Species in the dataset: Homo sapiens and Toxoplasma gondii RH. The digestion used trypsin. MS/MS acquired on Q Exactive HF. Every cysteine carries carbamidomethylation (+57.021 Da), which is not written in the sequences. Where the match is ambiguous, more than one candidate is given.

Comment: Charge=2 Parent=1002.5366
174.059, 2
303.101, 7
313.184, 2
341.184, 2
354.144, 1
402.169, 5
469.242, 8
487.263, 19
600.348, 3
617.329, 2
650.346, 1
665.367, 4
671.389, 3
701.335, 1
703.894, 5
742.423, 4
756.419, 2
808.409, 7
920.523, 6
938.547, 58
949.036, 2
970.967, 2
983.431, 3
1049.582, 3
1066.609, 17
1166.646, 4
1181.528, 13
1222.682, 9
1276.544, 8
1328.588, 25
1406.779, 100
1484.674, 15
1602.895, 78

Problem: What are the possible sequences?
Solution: [Acetyl]-MEVPVPSGVQPVAAIPQSR (near certain)

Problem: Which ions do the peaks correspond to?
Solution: y4 = 487.263, y5 = 600.348, y6 = 671.389, y7 = 742.423, y9 = 938.547, y10 = 1066.609, y12 = 1222.682, y14 = 1406.779, y14 2+ = 703.894, y16 = 1602.895, b1 = 174.059, b2 = 303.101, b3 = 402.169, y9-H2O = 920.523, y10-NH3 = 1049.582, internal VPSG = 341.184, internal PSGVQ = 469.242